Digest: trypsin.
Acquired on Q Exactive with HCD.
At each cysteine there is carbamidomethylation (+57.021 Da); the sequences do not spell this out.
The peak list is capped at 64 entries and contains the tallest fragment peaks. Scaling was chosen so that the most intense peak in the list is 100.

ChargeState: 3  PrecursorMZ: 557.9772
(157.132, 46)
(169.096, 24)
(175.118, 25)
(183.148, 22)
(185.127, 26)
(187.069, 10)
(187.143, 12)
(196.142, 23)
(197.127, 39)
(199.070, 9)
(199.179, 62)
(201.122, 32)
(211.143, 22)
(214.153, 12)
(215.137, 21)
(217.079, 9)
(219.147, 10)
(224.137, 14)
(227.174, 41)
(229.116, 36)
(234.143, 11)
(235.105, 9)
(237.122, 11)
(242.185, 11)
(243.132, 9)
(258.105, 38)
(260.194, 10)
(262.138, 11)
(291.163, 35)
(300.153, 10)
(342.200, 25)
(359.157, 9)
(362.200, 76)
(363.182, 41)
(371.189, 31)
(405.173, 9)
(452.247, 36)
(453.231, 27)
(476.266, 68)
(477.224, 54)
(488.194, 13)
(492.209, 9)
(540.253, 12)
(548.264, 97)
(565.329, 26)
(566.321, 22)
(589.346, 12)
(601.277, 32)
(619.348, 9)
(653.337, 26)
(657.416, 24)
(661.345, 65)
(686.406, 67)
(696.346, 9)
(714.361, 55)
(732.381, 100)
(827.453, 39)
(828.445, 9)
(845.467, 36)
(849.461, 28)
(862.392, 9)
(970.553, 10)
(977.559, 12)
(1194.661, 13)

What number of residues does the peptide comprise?
It has 16 residues.

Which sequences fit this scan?
ILTEQELIALADAGSK
How sure: almost certain, 99%
Also possible: none

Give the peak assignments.
234.143: y2; 291.163: y3; 362.200: y4; 477.224: y5; 548.264: y6; 661.345: y7; 732.381: y8; 845.467: y9; 227.174: b2; 714.361: b6; 827.453: b7; 828.445: y9-NH3; 696.346: b6-H2O; 199.179: a2; 258.105: internal ADA; 300.153: internal LAD; 371.189: internal QEL; 488.194: internal TEQE

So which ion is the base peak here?
The ion y8 accounts for m/z 732.381: the last 8 residues (ALADAGSK), charge 1+.

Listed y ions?
y2, y3, y4, y5, y6, y7, y8 and y9.